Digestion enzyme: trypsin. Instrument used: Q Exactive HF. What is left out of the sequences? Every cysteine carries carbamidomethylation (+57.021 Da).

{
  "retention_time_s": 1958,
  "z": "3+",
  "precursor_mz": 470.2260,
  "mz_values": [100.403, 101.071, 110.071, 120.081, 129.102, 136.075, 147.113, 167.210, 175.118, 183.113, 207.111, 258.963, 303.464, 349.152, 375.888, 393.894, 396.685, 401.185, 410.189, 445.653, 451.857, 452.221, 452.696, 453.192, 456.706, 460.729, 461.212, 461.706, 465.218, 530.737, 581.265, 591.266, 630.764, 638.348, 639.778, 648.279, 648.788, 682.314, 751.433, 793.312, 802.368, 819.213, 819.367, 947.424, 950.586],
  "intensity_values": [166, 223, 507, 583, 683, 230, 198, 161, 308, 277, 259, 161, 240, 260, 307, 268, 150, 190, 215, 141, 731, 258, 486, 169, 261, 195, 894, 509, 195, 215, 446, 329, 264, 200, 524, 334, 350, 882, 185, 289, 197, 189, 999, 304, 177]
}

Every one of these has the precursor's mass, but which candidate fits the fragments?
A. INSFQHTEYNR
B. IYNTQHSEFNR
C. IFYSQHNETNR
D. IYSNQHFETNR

Final answer: A, INSFQHTEYNR. How many b and y ions does each candidate match? 9 for A, 2 for B, 2 for C and 2 for D.

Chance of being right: 0.99
Fragment assignments:
175.118,y1
452.221,y3
581.265,y4
682.314,y5
819.367,y6
410.189,y6²⁺
947.424,y7
591.266,y9²⁺
648.279,y10²⁺
401.185,y6-H2O²⁺
465.218,y7-H2O²⁺
639.778,y10-NH3²⁺
101.071,imm(Q)
110.071,imm(H)
120.081,imm(F)
136.075,imm(Y)